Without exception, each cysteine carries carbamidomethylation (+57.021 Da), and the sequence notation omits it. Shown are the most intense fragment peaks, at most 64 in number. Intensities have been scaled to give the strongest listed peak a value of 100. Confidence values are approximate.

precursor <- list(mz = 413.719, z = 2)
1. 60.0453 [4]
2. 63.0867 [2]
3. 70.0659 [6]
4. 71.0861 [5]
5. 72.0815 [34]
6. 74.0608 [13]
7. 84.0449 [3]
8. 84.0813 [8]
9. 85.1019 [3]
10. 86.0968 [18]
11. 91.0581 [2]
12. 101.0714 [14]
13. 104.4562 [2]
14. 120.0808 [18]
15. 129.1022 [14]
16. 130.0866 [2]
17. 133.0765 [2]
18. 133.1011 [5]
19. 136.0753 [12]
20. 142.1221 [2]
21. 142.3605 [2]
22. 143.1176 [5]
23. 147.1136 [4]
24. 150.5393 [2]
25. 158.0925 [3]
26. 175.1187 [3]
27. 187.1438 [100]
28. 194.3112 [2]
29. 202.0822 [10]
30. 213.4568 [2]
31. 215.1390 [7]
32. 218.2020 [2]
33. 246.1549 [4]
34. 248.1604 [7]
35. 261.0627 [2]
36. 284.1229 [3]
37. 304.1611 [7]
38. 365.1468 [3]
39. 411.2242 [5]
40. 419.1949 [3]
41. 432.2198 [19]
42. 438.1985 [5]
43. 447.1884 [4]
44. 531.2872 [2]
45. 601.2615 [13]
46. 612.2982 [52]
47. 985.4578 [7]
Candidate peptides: {"TISNYTK": "high"}
PTMs: none; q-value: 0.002; Protein: Lipoprotein (SAMN05444388_102363, A0A1M5J2U7); Position in protein: 92-98; Taxon: Flavobacterium johnsoniae
Annotation: [(60.0453, "immonium S"), (74.0608, "a1+"), (84.0813, "immonium K-NH3"), (86.0968, "immonium L/I"), (129.1022, "y1-H2O+"), (130.0866, "y1-NH3+"), (136.0753, "immonium Y"), (147.1136, "y1+"), (187.1438, "a2+"), (202.0822, "internal SN"), (215.1390, "b2+"), (248.1604, "y2+"), (365.1468, "internal SNY"), (411.2242, "y3+"), (612.2982, "y5+")]

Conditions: Organism: Flavobacterium johnsoniae. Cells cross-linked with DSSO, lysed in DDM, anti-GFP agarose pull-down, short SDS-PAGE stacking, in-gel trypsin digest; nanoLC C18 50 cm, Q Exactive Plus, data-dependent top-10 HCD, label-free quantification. Sample conditions: strain: CJ1827 (streptomycin-resistant derivative of ATCC 17061); material: cell lysate; medium: Casitone Yeast Extract (CYE); extract: anti-GFP co-immunoprecipitation after DSSO cross-linking. Proteins were subjected to digestion with trypsin. Acquisition was done on Q Exactive Plus. Fragments with a clear isotope pattern were recalculated as singly charged ions.